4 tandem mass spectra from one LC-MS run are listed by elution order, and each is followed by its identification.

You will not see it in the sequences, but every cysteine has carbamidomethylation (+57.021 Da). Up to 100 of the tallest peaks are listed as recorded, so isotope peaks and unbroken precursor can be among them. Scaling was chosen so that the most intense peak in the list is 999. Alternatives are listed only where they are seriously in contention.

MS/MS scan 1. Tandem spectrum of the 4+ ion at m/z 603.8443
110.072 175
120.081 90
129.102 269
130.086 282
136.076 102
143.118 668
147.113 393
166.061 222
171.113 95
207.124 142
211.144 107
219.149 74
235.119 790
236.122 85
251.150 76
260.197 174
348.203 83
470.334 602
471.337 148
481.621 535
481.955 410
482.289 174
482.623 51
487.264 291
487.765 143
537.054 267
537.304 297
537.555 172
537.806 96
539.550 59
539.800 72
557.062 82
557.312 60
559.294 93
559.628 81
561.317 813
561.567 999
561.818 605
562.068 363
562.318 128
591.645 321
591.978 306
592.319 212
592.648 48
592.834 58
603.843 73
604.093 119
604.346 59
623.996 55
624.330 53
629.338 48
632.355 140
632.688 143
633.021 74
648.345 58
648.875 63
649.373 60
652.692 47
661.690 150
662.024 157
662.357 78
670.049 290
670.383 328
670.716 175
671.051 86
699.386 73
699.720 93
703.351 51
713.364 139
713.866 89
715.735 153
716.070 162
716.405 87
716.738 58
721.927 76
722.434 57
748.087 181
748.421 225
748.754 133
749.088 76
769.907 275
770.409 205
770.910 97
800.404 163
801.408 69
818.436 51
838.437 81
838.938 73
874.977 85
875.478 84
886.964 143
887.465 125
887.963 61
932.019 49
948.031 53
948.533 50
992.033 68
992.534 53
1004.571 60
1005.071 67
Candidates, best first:
1. GIPHLVTHDARTIRYPDPLIK, 0.99
Annotation: {"110.072": "imm. H", "129.102": "y1-H2O", "130.086": "y1-NH3", "136.076": "imm. Y", "143.118": "a2", "147.113": "y1", "171.113": "b2", "260.197": "y2", "348.203": "int(IPH)", "470.334": "y4", "471.337": "y4 isotope", "481.621": "y12³⁺", "481.955": "y12³⁺ isotope", "482.289": "y12³⁺ 2nd isotope", "482.623": "y12³⁺ 3rd isotope", "537.054": "y18⁴⁺", "537.304": "y18⁴⁺ isotope", "537.555": "y18⁴⁺ 2nd isotope", "537.806": "y18⁴⁺ 3rd isotope", "561.317": "y19⁴⁺", "561.567": "y19⁴⁺ isotope", "561.818": "y19⁴⁺ 2nd isotope", "562.068": "y19⁴⁺ 3rd isotope", "603.843": "precursor⁴⁺", "604.093": "precursor⁴⁺ isotope", "604.346": "precursor⁴⁺ 2nd isotope", "632.355": "y16³⁺", "632.688": "y16³⁺ isotope", "633.021": "y16³⁺ 2nd isotope", "648.345": "b17³⁺", "670.049": "y17³⁺", "670.383": "y17³⁺ isotope", "670.716": "y17³⁺ 2nd isotope", "671.051": "y17³⁺ 3rd isotope", "715.735": "y18³⁺", "716.070": "y18³⁺ isotope", "716.405": "y18³⁺ 2nd isotope", "716.738": "y18³⁺ 3rd isotope", "721.927": "y12²⁺", "722.434": "y12²⁺ isotope", "748.087": "y19³⁺", "748.421": "y19³⁺ isotope", "748.754": "y19³⁺ 2nd isotope", "749.088": "y19³⁺ 3rd isotope", "948.031": "y16²⁺", "948.533": "y16²⁺ isotope", "1004.571": "y17²⁺", "1005.071": "y17²⁺ isotope"}

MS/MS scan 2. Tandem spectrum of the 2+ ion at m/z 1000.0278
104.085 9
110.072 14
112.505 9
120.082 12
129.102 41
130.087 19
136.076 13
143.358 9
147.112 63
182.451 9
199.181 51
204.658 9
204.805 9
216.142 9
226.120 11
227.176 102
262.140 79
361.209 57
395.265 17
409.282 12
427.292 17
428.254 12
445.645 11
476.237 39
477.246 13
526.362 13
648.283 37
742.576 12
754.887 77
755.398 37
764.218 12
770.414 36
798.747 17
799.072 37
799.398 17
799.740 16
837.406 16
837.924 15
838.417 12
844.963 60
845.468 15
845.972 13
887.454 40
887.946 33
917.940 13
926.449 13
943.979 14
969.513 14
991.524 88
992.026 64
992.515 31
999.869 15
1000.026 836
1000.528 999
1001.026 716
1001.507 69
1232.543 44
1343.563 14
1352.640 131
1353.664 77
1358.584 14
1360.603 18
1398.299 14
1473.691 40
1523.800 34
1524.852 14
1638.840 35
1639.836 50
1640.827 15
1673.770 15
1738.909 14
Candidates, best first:
1. ILVSLLQANRNEGDDVDK, 0.99
Annotation: {"129.102": "y1-H2O", "130.087": "y1-NH3", "147.112": "y1", "199.181": "a2", "227.176": "b2", "262.140": "y2", "361.209": "y3", "395.265": "b4-H2O", "476.237": "y4", "526.362": "b5", "648.283": "y6", "837.406": "y15²⁺", "991.524": "precursor-NH3²⁺", "992.026": "precursor-NH3²⁺ isotope", "1000.026": "precursor²⁺", "1000.528": "precursor²⁺ isotope", "1001.026": "precursor²⁺ 2nd isotope", "1232.543": "y11", "1343.563": "y12-NH3", "1360.603": "y12", "1473.691": "y13", "1523.800": "b14", "1638.840": "b15", "1639.836": "b15 isotope", "1640.827": "b15 2nd isotope"}

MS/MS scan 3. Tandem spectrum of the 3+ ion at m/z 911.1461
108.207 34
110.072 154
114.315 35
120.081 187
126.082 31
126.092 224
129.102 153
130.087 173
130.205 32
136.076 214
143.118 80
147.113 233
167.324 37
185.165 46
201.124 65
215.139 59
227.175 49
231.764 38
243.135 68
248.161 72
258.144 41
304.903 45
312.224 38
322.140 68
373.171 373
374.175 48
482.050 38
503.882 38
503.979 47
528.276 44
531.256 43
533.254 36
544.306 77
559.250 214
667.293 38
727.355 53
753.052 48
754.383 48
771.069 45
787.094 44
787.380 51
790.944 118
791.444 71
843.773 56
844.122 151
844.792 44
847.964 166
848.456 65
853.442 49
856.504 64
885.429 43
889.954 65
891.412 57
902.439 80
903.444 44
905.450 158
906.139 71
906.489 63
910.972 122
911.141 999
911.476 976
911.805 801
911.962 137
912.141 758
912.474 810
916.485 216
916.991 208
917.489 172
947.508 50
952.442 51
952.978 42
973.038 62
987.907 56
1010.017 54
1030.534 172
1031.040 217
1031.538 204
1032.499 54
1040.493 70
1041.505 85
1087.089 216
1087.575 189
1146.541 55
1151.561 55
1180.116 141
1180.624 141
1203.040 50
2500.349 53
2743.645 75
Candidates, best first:
1. [Acetyl]-SDKWIDIHNPATNEVIGRVPQATK, 0.90
Annotation: {"110.072": "imm. H", "129.102": "y1-H2O", "130.087": "y1-NH3", "147.113": "y1", "248.161": "y2", "373.171": "b3", "374.175": "b3 isotope", "531.256": "a4", "544.306": "y5", "559.250": "b4", "787.094": "y21³⁺", "790.944": "y15²⁺", "791.444": "y15²⁺ isotope", "847.964": "y16²⁺", "856.504": "y8", "905.450": "precursor-NH3³⁺", "911.141": "precursor³⁺", "911.476": "precursor³⁺ isotope", "911.805": "precursor³⁺ 2nd isotope", "912.141": "precursor³⁺ 3rd isotope", "916.485": "y17²⁺", "916.991": "y17²⁺ isotope", "917.489": "y17²⁺ 2nd isotope", "973.038": "y18²⁺", "1030.534": "y19²⁺", "1031.040": "y19²⁺ isotope", "1031.538": "y19²⁺ 2nd isotope", "1087.089": "y20²⁺", "1151.561": "b9", "1180.116": "y21²⁺", "1180.624": "y21²⁺ isotope"}

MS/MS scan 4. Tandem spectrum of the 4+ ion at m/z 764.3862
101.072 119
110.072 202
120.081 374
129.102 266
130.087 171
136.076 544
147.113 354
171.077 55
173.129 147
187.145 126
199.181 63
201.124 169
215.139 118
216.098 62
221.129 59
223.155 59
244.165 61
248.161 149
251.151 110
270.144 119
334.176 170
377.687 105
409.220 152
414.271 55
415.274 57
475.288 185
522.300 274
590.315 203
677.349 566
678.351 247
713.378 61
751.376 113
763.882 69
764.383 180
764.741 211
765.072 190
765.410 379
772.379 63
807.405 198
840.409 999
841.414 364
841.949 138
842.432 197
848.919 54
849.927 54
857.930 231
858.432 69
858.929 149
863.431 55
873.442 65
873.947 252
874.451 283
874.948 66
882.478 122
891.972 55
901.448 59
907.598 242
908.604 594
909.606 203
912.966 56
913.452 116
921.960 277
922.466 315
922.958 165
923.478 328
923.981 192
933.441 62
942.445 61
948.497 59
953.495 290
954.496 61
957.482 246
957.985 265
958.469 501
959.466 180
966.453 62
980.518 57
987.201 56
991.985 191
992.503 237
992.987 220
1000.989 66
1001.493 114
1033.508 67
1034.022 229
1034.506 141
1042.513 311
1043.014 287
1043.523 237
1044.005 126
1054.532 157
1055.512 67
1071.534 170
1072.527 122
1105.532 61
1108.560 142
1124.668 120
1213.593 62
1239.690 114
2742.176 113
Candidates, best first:
1. GITHIGYTDLPSRMATQASTLYSN[Deamidated]NITK, 0.95
Annotation: {"101.072": "imm. Q", "110.072": "imm. H", "129.102": "y1-H2O", "130.087": "y1-NH3", "136.076": "imm. Y", "147.113": "y1", "187.145": "int(IT-CO)", "215.139": "int(IT)", "223.155": "int(HI-CO)", "244.165": "a3", "248.161": "y2", "251.151": "int(HI)", "334.176": "int(IGY)", "409.220": "b4", "475.288": "y4", "522.300": "b5", "590.315": "y5", "677.349": "y6", "678.351": "y6 isotope", "764.383": "precursor⁴⁺", "807.405": "b15²⁺", "840.409": "y7", "841.414": "y7 isotope", "848.919": "b16-H2O²⁺", "857.930": "b16²⁺", "858.432": "b16²⁺ isotope", "912.966": "b17-H2O²⁺", "913.452": "b17-NH3²⁺", "921.960": "b17²⁺", "922.466": "b17²⁺ isotope", "953.495": "y8", "954.496": "y8 isotope", "957.482": "b18²⁺", "957.985": "b18²⁺ isotope", "958.469": "b9", "959.466": "b9 isotope", "991.985": "b19-H2O²⁺", "992.503": "y18²⁺", "1000.989": "b19²⁺", "1001.493": "b19²⁺ isotope", "1042.513": "b20-H2O²⁺", "1043.014": "b20-H2O²⁺ isotope", "1043.523": "b20-H2O²⁺ 2nd isotope", "1054.532": "y9", "1071.534": "b10"}

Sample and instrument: Origin (species): Homo sapiens. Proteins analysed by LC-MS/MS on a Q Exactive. Conditions of this sample: method: Q Exactive, LC-MS/MS. The proteins had been digested by trypsin. Fragmentation was carried out by HCD.